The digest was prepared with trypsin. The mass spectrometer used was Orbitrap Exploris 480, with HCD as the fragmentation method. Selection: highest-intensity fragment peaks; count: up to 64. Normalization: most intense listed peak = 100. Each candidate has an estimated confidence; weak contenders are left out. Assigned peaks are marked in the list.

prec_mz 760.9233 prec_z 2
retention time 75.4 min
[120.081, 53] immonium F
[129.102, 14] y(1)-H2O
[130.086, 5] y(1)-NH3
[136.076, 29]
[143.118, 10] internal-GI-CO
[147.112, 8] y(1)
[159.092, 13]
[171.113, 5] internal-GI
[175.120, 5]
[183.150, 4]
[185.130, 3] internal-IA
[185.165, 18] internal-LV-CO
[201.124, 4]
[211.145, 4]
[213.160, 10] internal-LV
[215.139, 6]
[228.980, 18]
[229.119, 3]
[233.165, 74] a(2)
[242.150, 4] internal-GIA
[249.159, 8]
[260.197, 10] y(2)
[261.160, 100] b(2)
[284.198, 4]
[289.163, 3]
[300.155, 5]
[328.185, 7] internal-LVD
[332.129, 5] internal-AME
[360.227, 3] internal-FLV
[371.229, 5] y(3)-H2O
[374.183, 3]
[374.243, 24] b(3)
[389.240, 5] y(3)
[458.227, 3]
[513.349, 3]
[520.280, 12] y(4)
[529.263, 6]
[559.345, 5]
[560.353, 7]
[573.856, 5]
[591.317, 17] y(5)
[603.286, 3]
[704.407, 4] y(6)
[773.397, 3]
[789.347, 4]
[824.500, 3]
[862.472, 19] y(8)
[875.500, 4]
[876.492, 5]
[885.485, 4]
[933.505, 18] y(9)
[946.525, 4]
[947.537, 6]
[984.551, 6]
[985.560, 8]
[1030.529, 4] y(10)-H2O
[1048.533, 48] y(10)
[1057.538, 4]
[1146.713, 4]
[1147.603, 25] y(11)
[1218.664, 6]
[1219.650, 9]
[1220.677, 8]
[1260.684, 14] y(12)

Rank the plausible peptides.
1. IFLVDATGIAMELK: 99%